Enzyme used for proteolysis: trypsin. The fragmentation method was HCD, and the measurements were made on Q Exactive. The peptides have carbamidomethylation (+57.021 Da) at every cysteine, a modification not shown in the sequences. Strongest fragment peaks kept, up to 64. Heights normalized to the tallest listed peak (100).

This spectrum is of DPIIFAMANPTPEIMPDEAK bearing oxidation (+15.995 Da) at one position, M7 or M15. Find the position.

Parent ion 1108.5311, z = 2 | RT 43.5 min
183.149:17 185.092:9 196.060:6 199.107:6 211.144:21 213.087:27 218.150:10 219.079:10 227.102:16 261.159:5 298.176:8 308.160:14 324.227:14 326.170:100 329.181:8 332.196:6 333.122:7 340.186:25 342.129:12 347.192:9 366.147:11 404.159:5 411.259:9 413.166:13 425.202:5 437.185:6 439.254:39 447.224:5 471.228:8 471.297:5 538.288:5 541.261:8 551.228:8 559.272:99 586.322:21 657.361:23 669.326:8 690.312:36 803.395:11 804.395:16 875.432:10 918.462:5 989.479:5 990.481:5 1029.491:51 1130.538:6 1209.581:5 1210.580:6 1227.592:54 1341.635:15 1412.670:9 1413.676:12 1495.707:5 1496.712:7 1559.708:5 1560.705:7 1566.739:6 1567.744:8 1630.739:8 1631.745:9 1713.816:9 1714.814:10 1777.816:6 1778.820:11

The answer is M7, corresponding to DPIIFAM[+15.9949]ANPTPEIMPDEAK. Putting the modification on M7 matches y(6) at 690.312, y(9) at 1029.491 and y(11) at 1227.592; putting it on M15 does not.

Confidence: 0.99
Labelled peaks:
mz,ion
183.149,internal PI-CO
185.092,a(2)
199.107,internal PT
211.144,internal PI
213.087,b(2)
218.150,y(2)
219.079,internal AM[+15.9949]
227.102,internal PE
261.159,internal IF
298.176,a(3)
308.160,b(3)-H2O
324.227,internal PII
326.170,b(3)
329.181,y(3)-H2O
332.196,internal IFA
333.122,internal M[+15.9949]AN
340.186,internal PEI
342.129,internal PDE
347.192,y(3)
366.147,internal FAM[+15.9949]
404.159,internal AM[+15.9949]AN
411.259,a(4)
413.166,internal PDEA
425.202,internal PTPE
437.185,internal FAM[+15.9949]A
439.254,b(4)
471.228,internal PEIM
471.297,internal PIIF
538.288,internal PTPEI
541.261,y(5)-H2O
559.272,y(5)
586.322,b(5)
657.361,b(6)
669.326,internal PTPEIM
690.312,y(6)
803.395,y(7)
804.395,b(7)
875.432,b(8)
989.479,b(9)
990.481,b(9) iso1
1029.491,y(9)
1130.538,y(10)
1209.581,y(11)-H2O
1210.580,y(11)-H2O iso1
1227.592,y(11)
1341.635,y(12)
1412.670,y(13)
1413.676,b(13)
1495.707,y(14)-CH4SO
1496.712,y(14)-CH4SO iso1
1559.708,y(14)
1560.705,y(14) iso1
1566.739,y(15)-CH4SO
1567.744,y(15)-CH4SO iso1
1630.739,y(15)
1631.745,y(15) iso1
1713.816,y(16)-CH4SO
1714.814,y(16)-CH4SO iso1
1777.816,y(16)
1778.820,y(16) iso1